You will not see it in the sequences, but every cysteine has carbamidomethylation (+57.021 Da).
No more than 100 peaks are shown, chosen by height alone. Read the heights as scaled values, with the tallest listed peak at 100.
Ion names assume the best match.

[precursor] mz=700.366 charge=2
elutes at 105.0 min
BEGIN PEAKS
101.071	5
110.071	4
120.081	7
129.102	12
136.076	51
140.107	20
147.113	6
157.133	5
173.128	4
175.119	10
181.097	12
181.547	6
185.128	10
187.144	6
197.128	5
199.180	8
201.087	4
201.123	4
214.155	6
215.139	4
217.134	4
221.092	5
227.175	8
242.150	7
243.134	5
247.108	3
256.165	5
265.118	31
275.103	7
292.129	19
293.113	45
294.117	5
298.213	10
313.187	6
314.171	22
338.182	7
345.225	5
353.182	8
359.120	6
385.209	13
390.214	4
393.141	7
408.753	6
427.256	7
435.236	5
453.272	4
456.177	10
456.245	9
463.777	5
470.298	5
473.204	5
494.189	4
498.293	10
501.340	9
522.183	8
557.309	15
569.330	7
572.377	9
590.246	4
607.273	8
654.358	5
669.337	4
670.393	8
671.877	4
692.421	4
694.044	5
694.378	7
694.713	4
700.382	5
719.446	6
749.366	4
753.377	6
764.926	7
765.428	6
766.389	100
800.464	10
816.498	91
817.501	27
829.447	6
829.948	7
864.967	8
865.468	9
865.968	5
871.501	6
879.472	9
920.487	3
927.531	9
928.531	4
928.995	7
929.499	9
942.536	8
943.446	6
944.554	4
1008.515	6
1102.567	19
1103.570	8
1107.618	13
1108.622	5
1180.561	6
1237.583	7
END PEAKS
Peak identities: 147.113 y1 +K; 501.340 y4 +GK[Propionyl]I; 572.377 y5 +A; 719.446 y6 +F; 816.498 y7 +P; 408.753 y7^2+; 944.554 y8 +Q; 1107.618 y9 +Y; 293.113 b2 +YE; 456.177 b3 +Y; 129.102 y1-18; 927.531 y8-17; 275.103 b2-18; 265.118 a2; 313.187 internal AGK[Propionyl]; 557.309 internal PFAGK[Propionyl]; 670.393 internal PFAGK[Propionyl]I; 101.071 immonium Q; 120.081 immonium F; 136.076 immonium Y; 294.117 b2 13C; 817.501 y7 13C; 928.531 y8-17 13C; 1108.622 y9 13C
Possible sequences:
1. YEYQPFAGK[Propionyl]IK 90%
Chemical formula: C68H98N14O18
Protein: WD repeat-containing protein 1 (WDR1, O75083)
Precursor neutral mass: 1398.717 Da

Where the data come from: Species listed for the study: Escherichia coli and Homo sapiens. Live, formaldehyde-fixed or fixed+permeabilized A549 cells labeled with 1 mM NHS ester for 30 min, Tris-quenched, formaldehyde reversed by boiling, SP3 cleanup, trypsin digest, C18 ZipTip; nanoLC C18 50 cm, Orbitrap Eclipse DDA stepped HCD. Sample conditions: strain: A549; material: cells; treatment: no fixation; dose: 1 mM labeling reagent; time: 30 min labeling; medium: Ham's F-12K with 10% FBS. Peptides were generated by digestion with trypsin. The peptide ions were fragmented by HCD; the mass spectrometer was Orbitrap Eclipse.